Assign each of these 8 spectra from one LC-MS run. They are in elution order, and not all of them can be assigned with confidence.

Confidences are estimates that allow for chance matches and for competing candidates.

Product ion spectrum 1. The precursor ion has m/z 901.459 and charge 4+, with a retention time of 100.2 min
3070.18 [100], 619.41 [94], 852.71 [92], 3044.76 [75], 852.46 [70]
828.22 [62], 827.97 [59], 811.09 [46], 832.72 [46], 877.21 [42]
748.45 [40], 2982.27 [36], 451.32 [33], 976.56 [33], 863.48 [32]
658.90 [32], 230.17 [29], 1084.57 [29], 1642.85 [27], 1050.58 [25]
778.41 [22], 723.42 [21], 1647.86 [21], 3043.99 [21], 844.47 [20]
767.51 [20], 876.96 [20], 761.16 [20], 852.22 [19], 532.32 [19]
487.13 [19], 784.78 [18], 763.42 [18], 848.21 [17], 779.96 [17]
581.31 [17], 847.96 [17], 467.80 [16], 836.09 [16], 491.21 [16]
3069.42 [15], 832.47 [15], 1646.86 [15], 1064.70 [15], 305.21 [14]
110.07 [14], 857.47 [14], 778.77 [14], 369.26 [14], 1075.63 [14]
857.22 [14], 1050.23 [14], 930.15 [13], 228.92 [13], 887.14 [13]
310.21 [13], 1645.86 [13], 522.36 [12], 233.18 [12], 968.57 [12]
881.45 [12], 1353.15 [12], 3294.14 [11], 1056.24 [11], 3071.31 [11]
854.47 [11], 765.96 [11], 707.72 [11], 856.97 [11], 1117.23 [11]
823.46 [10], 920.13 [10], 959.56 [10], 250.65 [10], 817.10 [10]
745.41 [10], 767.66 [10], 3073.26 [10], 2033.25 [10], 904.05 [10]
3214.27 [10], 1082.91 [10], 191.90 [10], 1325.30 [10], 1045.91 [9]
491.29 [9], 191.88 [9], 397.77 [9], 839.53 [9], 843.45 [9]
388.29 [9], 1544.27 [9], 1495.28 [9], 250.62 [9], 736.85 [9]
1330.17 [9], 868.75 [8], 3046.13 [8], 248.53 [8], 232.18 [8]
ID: (+304.21)-K(+304.21)GS(+79.97)AEGS(+79.97)S(+79.97)DEEGK(+304.21)LVIDEPAK(+304.21) (0.95)
Molecular formula: C121[13C]28H251N28[15N]8O58P3 | Bonds covered: 13 of 20 | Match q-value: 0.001
Identified fragments: whole tag = 305.21, y3 2+ = 310.21, b1 2+ = 369.26, b2 2+ = 397.77, y1 = 451.32, b4-H3PO4 2+ = 467.80, y2 = 522.36, b5-H3PO4 2+ = 532.32, b5 2+ = 581.31, y3 = 619.41, y4 = 748.45, y10 2+ = 839.53, y5 = 863.48, p-H3PO4 4+ = 876.96, p-H3PO4 4+ iso1 = 877.21, y11 2+ = 904.05, y12-H2O 2+ = 959.56, y12 2+ = 968.57, y6 = 976.56, y7 = 1075.63

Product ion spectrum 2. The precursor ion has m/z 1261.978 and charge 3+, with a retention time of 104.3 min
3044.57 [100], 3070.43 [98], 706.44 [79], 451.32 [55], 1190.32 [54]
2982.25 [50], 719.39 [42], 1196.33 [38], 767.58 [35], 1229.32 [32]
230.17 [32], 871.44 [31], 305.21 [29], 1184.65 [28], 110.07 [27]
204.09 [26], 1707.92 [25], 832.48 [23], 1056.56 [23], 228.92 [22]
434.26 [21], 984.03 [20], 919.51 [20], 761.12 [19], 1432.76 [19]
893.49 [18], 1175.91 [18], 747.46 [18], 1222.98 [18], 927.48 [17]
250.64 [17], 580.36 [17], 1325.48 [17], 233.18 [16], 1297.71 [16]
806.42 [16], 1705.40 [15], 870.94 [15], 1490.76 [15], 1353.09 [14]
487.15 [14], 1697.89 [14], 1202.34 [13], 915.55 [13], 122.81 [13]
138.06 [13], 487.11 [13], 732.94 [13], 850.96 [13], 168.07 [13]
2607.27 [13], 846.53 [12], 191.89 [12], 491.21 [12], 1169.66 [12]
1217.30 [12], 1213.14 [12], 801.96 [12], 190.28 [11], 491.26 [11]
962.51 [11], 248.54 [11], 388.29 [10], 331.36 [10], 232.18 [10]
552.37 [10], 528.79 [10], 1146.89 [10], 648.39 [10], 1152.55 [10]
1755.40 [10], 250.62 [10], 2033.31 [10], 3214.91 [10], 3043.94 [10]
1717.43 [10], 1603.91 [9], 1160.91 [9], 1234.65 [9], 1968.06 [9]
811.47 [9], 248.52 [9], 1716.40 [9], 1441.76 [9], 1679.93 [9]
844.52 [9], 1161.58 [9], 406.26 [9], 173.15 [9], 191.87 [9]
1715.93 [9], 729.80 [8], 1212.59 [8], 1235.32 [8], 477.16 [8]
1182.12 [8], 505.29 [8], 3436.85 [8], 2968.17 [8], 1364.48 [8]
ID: (+304.21)-EGLDISHLQGQEELLSS(+79.97)QEK(+304.21)S(+79.97)PGTK(+304.21) via the M+1 peak (0.70); else (+304.21)-EGLDISHLQGQEELLS(+79.97)SQEK(+304.21)S(+79.97)PGTK(+304.21) via the M+1 peak (0.25)
Positional isomers that this scan does not fully resolve.
Identified fragments (first sequence): imm H = 110.07, whole tag = 305.21, a1 = 406.26, b1 = 434.26, y1 = 451.32, b7 2+ = 528.79, y2 = 552.37, y4 = 706.44, b4 = 719.39, y8-H3PO4 2+ = 732.94, b12 2+ = 806.42, b5 = 832.48, b13 2+ = 870.94, b13 2+ iso1 = 871.44, b6 = 919.51, b14 2+ = 927.48, b15 2+ = 984.03, b7 = 1056.56, b8 = 1169.66, b9 = 1297.71

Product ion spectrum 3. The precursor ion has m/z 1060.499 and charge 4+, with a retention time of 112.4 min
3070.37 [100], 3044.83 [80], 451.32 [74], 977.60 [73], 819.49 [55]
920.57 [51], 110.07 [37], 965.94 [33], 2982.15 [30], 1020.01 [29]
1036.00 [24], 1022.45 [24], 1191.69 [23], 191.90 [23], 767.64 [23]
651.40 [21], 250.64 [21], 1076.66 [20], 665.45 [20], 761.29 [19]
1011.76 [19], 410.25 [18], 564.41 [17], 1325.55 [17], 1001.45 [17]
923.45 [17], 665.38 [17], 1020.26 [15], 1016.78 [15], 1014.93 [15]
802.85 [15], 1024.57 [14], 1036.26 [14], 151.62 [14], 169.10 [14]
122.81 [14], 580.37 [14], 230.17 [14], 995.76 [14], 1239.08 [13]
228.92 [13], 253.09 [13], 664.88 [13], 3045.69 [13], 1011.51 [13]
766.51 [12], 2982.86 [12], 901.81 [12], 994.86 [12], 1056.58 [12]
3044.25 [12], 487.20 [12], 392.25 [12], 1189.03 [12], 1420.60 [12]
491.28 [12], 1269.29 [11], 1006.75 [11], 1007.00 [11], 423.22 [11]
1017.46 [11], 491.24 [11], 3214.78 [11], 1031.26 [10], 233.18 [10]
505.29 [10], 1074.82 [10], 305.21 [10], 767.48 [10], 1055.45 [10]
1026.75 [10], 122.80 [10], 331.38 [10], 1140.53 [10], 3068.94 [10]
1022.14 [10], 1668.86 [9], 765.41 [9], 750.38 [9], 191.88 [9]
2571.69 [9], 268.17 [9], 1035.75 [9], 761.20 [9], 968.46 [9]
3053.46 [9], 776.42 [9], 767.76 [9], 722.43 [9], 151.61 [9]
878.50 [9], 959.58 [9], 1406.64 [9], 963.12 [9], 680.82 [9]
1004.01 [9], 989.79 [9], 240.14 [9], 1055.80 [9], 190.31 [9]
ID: (+304.21)-AEETGMSS(+79.97)EDDGLPRS(+79.97)PPEM(+15.99)SLLHDVGPGTTIK(+304.21) via the M+1 peak (0.45); else (+304.21)-AEETGMS(+79.97)SEDDGLPRS(+79.97)PPEM(+15.99)SLLHDVGPGTTIK(+304.21) via the M+1 peak (0.30); else (+304.21)-AEET(+79.97)GMSSEDDGLPRS(+79.97)PPEM(+15.99)SLLHDVGPGTTIK(+304.21) via the M+1 peak (0.05)
Positional isomers that this scan does not fully resolve.
Identified fragments (first sequence): imm H = 110.07, int(GLP) = 268.17, whole tag = 305.21, y1 = 451.32, b2 = 505.29, y2 = 564.41, y10 2+ = 664.88, y10 2+ iso1 = 665.38, y3 = 665.45, y4 = 766.51, y6 = 920.57, b6 = 923.45, y7-H2O = 959.58, y7 = 977.60, b16-H3PO4 2+ = 1014.93, y17-CH4SO 2+ = 1024.57, p-H3PO4 4+ = 1035.75, p-H3PO4 4+ iso1 = 1036.00, p-H3PO4 4+ iso2 = 1036.26, y17 2+ = 1056.58, y8 = 1076.66, y9 = 1191.69, b23-H3PO4 2+ = 1406.64

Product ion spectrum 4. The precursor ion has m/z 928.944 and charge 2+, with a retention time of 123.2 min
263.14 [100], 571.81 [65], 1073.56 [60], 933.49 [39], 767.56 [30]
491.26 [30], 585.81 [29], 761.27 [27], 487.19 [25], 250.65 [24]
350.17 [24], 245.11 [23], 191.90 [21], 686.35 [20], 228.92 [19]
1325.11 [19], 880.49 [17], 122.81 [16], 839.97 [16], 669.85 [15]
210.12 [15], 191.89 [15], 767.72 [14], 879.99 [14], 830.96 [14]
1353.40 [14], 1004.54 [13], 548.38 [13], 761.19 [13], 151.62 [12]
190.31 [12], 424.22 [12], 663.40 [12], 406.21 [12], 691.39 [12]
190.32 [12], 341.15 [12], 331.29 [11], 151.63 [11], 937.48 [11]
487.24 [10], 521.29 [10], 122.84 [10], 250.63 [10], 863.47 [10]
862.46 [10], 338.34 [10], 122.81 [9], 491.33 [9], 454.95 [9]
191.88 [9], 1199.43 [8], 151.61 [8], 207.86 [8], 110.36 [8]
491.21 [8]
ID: (+304.21)-ESGLGGGAAS(+79.97)PPAASPF (0.99)
Molecular formula: C72[13C]7H123N18[15N]2O29P | Bonds covered: 8 of 16 | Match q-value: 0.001 | Termini: one end was not made by the enzyme
Identified fragments: y2 = 263.14, y3 = 350.17, int(PPAAS) = 424.22, b2 = 521.29, a4 = 663.40, y7 = 686.35, b4 = 691.39, b7 = 862.46, b7 iso1 = 863.47, b8 = 933.49, b9 = 1004.54, b10-H3PO4 = 1073.56

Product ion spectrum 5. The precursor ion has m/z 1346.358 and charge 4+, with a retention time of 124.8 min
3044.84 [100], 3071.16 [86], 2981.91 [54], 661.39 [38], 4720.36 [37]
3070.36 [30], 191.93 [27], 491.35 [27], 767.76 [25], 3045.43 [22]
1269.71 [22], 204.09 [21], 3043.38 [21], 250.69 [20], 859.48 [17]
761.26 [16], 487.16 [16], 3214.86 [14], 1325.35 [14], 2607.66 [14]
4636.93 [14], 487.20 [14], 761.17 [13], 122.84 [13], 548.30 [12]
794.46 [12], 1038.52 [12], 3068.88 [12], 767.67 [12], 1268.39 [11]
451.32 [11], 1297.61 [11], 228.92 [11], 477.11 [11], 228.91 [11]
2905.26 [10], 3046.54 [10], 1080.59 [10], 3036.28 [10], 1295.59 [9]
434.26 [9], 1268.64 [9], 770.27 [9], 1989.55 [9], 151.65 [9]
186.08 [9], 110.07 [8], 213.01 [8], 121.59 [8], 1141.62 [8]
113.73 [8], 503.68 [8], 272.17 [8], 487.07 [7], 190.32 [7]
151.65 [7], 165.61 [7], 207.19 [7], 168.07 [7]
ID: unidentified

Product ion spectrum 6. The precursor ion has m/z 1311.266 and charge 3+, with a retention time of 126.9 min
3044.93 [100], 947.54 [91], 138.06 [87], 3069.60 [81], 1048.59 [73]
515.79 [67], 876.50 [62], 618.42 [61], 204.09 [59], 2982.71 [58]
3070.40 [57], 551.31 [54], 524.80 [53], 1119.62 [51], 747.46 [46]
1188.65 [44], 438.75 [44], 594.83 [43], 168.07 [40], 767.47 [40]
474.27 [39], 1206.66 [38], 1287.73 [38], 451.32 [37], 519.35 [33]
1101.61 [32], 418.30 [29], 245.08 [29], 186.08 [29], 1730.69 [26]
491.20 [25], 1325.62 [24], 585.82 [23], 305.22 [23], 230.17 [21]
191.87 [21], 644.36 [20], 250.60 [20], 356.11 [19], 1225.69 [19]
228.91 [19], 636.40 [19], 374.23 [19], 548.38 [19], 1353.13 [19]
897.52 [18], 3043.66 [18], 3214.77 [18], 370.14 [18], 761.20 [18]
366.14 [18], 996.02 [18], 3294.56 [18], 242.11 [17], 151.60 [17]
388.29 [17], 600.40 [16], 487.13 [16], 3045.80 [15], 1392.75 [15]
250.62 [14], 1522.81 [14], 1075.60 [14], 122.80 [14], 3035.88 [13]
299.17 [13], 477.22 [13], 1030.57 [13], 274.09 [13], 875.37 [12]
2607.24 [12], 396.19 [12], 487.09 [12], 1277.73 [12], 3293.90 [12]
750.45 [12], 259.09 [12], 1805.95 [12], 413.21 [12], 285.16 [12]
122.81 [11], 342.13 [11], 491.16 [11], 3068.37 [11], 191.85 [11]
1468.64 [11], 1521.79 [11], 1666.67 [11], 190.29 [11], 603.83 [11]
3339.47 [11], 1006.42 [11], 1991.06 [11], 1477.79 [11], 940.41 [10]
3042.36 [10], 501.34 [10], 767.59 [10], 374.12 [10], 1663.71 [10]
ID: (+304.21)-LTVEEATASVSEGGGLQGISM(+15.99)K(+304.21)DS(+79.97)DEEDEED (0.60); else (+304.21)-LTVEEATASVSEGGGLQGIS(+79.97)M(+15.99)K(+304.21)DSDEEDEED (0.40)
Positional isomers that this scan does not fully resolve.
Identified fragments (first sequence): y2-H2O = 245.08, int(GGGL) = 285.16, int(GLQ) = 299.17, whole tag = 305.22, y3-H2O = 374.12, b1 = 418.30, b2-H2O = 501.34, b2 = 519.35, b3-H2O = 600.40, b3 = 618.42, b4 = 747.46, b5 = 876.50, b6 = 947.54, b7-H2O = 1030.57, b7 = 1048.59, b8-H2O = 1101.61, b8 = 1119.62, b9-H2O = 1188.65, b9 = 1206.66, b10-H2O = 1287.73, b11 = 1392.75, b12 = 1521.79, y12-H3PO4 = 1730.69, b16 = 1805.95

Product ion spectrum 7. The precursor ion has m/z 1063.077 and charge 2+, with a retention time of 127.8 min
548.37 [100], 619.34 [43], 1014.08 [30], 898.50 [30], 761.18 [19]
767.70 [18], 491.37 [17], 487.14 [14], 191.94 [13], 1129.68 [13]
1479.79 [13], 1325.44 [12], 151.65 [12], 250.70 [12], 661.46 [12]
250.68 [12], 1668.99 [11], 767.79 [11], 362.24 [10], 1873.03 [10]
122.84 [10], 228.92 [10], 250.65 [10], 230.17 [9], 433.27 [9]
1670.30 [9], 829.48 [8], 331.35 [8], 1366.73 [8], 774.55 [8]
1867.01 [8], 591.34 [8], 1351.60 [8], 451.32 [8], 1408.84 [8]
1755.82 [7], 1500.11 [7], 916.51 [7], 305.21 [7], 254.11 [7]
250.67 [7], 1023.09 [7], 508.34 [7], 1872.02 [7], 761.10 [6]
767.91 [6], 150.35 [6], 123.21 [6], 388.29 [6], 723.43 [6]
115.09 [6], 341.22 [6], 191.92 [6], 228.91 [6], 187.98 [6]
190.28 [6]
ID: (+304.21)-GAGEPLS(+79.97)PEELLPK(+304.21) (0.99)
Molecular formula: C80[13C]14H156N17[15N]4O31P | Bonds covered: 9 of 13 | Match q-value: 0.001 | Termini: one end was not made by the enzyme
Identified fragments: whole tag = 305.21, b1 = 362.24, b2 = 433.27, y1 = 451.32, y2 = 548.37, a4 = 591.34, b4 = 619.34, y3 = 661.46, y4 = 774.55, b6 = 829.48, b7-H3PO4 = 898.50, p-H3PO4 2+ = 1014.08, y7 = 1129.68, b10 = 1351.60, b11-H3PO4 = 1366.73, y10-H3PO4 = 1408.84, b12-H3PO4 = 1479.79

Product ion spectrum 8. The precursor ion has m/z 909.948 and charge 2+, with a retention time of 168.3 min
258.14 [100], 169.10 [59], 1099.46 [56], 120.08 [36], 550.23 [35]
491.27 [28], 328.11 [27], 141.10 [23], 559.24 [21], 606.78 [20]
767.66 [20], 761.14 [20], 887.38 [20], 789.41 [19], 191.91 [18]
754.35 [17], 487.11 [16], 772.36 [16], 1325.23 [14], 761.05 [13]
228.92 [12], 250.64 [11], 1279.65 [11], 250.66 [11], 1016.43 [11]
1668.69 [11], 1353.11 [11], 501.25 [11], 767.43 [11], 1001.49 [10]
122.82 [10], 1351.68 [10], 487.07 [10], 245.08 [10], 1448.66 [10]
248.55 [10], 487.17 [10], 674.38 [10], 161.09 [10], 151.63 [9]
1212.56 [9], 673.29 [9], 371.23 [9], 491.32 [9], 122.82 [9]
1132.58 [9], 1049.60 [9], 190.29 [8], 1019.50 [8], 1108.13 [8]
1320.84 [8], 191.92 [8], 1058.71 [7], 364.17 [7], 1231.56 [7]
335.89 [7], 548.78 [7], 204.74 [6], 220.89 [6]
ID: (+304.21)-GS(+79.97)GSVDETLFALPAA (0.75); else (+304.21)-GSGS(+79.97)VDETLFALPAA (0.25)
Positional isomers that this scan does not fully resolve.
Identified fragments (first sequence): imm F = 120.08, y2 = 161.09, y3 = 258.14, y4 = 371.23, b4 = 673.29, b5-H3PO4 = 674.38, b5-H2O = 754.35, b5 = 772.36, b6-H3PO4 = 789.41, b6 = 887.38, b7 = 1016.43, b8-H3PO4 = 1019.50, b8-H2O = 1099.46, b9-H3PO4 = 1132.58, b9-H2O = 1212.56, b10-H3PO4 = 1279.65, b11 = 1448.66

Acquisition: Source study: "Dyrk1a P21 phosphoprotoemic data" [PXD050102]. organism=Mus musculus. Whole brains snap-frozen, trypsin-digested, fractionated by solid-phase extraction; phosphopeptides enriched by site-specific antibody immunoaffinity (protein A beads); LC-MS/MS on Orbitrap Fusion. Experimental condition: material: whole brain; time: postnatal day 21; extract: phosphopeptide immunoaffinity enrichment. The digesting enzyme was trypsin. Spectra were acquired by HCD fragmentation; the instrument was Orbitrap Fusion.